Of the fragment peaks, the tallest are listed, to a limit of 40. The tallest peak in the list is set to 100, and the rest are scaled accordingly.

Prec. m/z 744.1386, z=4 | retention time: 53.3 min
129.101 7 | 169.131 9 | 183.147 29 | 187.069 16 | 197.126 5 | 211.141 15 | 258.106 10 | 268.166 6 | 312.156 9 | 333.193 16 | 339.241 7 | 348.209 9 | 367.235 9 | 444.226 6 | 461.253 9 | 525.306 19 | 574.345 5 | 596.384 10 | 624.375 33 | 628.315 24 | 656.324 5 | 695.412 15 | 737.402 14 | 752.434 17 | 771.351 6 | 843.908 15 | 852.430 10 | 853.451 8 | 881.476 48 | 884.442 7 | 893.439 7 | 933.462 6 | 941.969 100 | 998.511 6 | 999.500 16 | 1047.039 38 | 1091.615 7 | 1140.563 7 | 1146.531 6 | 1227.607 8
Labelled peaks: 268.166 (b(3)), 312.156 (internal-PVD), 333.193 (y(2)), 339.241 (a(4)), 367.235 (b(4)), 444.226 (y(3)-NH3), 461.253 (y(3)), 525.306 (b(6)), 596.384 (a(7)), 624.375 (b(7)), 628.315 (y(15)+++), 656.324 (internal-PVDSEK), 695.412 (b(8)), 737.402 (y(5)), 752.434 (b(9)), 843.908 (y(13)++), 852.430 (y(6)), 881.476 (b(10)), 884.442 (y(14)-H2O++), 893.439 (y(14)++), 933.462 (y(15)-NH3++), 941.969 (y(15)++), 998.511 (y(16)++), 999.500 (y(7)), 1047.039 (y(17)++), 1091.615 (b(12)), 1227.607 (y(9))
Assignment: PLGVTGVAGEPLPVDSEKDIFDYIQWK 0.99
Modifications: none
Formula: C138H209N31O42
Calculated mass: 2972.5171 Da
Mass error: +2.7 ppm
Intensity explained: 78%
Backbone bonds with an ion: 17 of 26
Protein's organism: Homo sapiens
Precursor neutral mass: 2972.525 Da
Residues whose order the peaks leave open: P1-G3, T5-G6, D15-K18, D19-I20, Y23-I24, W26-K27

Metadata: The biological material was derived from Homo sapiens. Protein cleavage by trypsin. Precursors were fragmented using HCD.